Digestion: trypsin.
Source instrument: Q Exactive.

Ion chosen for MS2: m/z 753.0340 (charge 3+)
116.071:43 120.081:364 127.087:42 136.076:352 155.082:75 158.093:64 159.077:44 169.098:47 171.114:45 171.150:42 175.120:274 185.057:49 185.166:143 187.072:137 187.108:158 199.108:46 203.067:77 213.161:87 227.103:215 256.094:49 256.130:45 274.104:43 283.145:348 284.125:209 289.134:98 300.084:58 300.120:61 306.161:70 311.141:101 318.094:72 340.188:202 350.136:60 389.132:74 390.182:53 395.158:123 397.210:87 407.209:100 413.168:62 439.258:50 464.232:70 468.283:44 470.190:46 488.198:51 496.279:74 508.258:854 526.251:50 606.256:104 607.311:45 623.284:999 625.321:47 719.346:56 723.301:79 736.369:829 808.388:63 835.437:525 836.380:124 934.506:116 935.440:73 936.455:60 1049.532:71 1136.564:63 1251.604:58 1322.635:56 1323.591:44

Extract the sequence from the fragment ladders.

Given a precursor m/z of 753.0340 and a charge of 3+, the neutral mass equals 2256.080 Da.

y ladder from the C-terminus, baseline water + proton = 19.018:
y1 175.120: +156.102 = R
y2 306.161: +131.041 = M
y3 407.209: +101.048 = T
y4 508.258: +101.049 = T
y5 623.284: +115.026 = D
y6 736.369: +113.085 = L/I
y7 835.437: +99.068 = V
y8 934.506: +99.069 = V
y9 1049.532: +115.026 = possibly D
y10 1136.564: +87.032 = S
y11 1251.604: +115.040 = D
y12 1322.635: +71.031 = A
Subtracting the last y ion from MH+: 934.45 = a gap of unknown composition

b-ion series, N-terminus onward, starting at 1.007 (a proton):
b2 311.141: +310.134 = a gap that fits F + Y (order open)
b(n) 723.301: +412.160 = a gap of unknown composition
b(n) 836.380: +113.079 = L/I
b(n) 1323.591: +487.211 = a gap of unknown composition

Given the precursor mass, the b ion at 836.380 and the y ion at 1322.635 break bonds that are 99.08 apart: V

These singly charged ions give only part of the sequence: [310.134][412.160]LVADS[115.026]VVLDTTMR. L stands for leucine or isoleucine, which have the same mass.

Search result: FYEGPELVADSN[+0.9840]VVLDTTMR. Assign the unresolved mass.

The gap of 310.134 is FY, calculated 310.132.
The gap of 412.160 is EGPE, calculated 412.159.
The gap of 115.026 is N[+0.9840], calculated 115.027.
The whole peptide comes to 2256.062 Da, against 2256.080 measured.

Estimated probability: 99%
Annotation:
imm F 120.081
int. GP-CO 127.087
imm Y 136.076
int. GP 155.082
y1-NH3 158.093
int. EG-CO 159.077
int. VA 171.114
y1 175.120
int. DS-H2O 185.057
int. LV-CO 185.166
int. EG 187.072
int. PE-CO 199.108
int. DS 203.067
int. LV 213.161
int. PE 227.103
int. ADS-H2O 256.094
int. ADS 274.104
a2 283.145
int. EGP 284.125
y2-NH3 289.134
int. DSN[+0.9840]-H2O 300.084
y2 306.161
b2 311.141
int. DSN[+0.9840] 318.094
int. PEL 340.188
int. YEG 350.136
int. ADSN[+0.9840] 389.132
y3-NH3 390.182
int. GPEL 397.210
y3 407.209
int. EGPE 413.168
int. PELV 439.258
y4 508.258
y5-NH3 606.256
y5 623.284
int. PELVAD 625.321
y6-NH3 719.346
b6 723.301
y6 736.369
a7 808.388
y7 835.437
b7 836.380
y8 934.506
y9 1049.532
y10 1136.564
y11 1251.604
y12 1322.635
b12 1323.591